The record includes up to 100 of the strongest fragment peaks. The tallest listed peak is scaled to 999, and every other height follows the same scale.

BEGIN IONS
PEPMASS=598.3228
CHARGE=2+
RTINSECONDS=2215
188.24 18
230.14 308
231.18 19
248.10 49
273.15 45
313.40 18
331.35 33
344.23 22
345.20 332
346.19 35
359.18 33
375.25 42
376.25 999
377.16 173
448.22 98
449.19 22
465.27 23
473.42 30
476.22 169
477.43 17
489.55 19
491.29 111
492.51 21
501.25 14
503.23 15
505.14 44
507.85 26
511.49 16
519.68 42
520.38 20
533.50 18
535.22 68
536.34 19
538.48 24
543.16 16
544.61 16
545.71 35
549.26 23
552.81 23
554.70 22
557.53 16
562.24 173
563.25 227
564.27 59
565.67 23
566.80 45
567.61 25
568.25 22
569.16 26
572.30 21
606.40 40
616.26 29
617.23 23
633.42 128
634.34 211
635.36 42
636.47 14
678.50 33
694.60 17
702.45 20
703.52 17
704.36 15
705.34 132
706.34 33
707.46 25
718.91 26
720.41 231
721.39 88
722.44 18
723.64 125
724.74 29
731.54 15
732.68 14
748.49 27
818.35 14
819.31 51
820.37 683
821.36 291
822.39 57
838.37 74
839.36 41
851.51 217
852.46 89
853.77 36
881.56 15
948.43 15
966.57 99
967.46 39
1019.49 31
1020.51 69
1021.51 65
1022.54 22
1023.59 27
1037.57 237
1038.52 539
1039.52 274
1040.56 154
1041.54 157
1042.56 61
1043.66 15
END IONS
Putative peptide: (+229.16)-DMSAADK(+229.16)
Posterior probability: 0.99
Modifications: a TMT 6/10/11-plex tag on the N-terminus and a TMT 6/10/11-plex tag on K7
Molecular formula: C44[13C]8H88N10[15N]2O17S
Theoretical neutral mass: 1194.6320 Da
Mass error: -0.8 ppm
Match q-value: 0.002
Measured neutral mass: 1194.631 Da
Fragment ions: y1 = 376.25 | y2 = 491.29 | y3 = 562.24 | y4 = 633.42 | y5 = 720.41 | y6 = 851.51 | b1 = 345.20 | b2 = 476.22 | b3 = 563.25 | b4 = 634.34 | b5 = 705.34 | b6 = 820.37 | a2 = 448.22 | a3 = 535.22 | y1 13C = 377.16 | b3 13C = 564.27 | b4 13C = 635.36 | b5 13C = 706.34 | y5 13C = 721.39 | b6 13C = 821.36 | y6 13C = 852.46

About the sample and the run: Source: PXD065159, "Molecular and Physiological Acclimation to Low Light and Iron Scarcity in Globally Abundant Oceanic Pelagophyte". Species: Pelagomonas calceolata. Sample details: strain: CCMP1756; material: cells; medium: Aquil synthetic seawater; mixed conditions: iron replete, deplete and resupply at high and low light, day and night, plus pooled reference; fraction: 4. enzyme=trypsin. Tandem mass spectra were obtained on LTQ Orbitrap Velos by means of CID fragmentation. Fragment m/z values are accurate only to about 0.5.